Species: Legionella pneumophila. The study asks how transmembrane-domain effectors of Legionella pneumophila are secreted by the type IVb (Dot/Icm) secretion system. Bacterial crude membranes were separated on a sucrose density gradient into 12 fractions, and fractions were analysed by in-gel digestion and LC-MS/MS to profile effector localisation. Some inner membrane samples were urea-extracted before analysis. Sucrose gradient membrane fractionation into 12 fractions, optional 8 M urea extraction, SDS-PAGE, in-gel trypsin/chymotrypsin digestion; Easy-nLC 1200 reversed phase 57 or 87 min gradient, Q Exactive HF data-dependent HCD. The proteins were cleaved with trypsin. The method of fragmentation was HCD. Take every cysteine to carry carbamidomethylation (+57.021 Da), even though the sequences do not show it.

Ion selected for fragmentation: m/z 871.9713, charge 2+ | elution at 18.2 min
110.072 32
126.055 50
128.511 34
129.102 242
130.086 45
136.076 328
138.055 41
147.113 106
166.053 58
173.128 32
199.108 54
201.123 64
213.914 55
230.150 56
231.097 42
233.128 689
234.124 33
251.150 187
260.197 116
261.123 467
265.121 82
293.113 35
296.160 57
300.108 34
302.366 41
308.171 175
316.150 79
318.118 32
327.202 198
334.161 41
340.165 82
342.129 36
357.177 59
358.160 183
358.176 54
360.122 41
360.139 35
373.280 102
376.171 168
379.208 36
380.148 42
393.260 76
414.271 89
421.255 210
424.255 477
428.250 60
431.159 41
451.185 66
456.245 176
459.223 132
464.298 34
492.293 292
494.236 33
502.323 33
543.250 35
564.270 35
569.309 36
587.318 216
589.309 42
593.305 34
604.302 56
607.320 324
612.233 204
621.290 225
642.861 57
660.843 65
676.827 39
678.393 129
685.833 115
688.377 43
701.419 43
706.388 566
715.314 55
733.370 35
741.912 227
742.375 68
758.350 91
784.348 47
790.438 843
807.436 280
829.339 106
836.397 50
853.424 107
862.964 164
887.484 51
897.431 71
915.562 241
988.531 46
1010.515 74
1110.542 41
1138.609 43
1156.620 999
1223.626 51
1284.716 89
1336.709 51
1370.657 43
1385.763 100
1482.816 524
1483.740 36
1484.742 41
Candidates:
- YPPTKPATGEQAELIK	99%
PTMs: none
Theoretical neutral mass: 1741.9251 Da
Intensity explained: 55%
Precursor neutral mass: 1741.928 Da
Stretches of unproven order: P6-A7, G9-E10, Q11-A12
Identified fragments:
| m/z | ion |
|---|---|
| 147.11 | y1 |
| 260.20 | y2 |
| 373.28 | y3 |
| 502.32 | y4 |
| 701.42 | y6 |
| 887.48 | y8 |
| 988.53 | y9 |
| 1156.62 | y11 |
| 1284.72 | y12 |
| 642.86 | y12++ |
| 1385.76 | y13 |
| 1482.82 | y14 |
| 741.91 | y14++ |
| 790.44 | y15++ |
| 261.12 | b2 |
| 358.18 | b3 |
| 459.22 | b4 |
| 587.32 | b5 |
| 1370.66 | b13 |
| 685.83 | b13++ |
| 1483.74 | b14 |
| 742.38 | b14++ |
| 129.10 | y1-H2O |
| 130.09 | y1-NH3 |
| 1138.61 | y11-H2O |
| 340.17 | b3-H2O |
| 569.31 | b5-H2O |
| 676.83 | b13-H2O++ |
| 733.37 | b14-H2O++ |
| 233.13 | a2 |
| 862.96 | precursor-H2O++ |
| 199.11 | internal PT |
| 230.15 | internal TK |
| 296.16 | internal PPT |
| 327.20 | internal PTK |
| 424.26 | internal PPTK |
| 136.08 | imm(Y) |
| 1484.74 | b14 iso1 |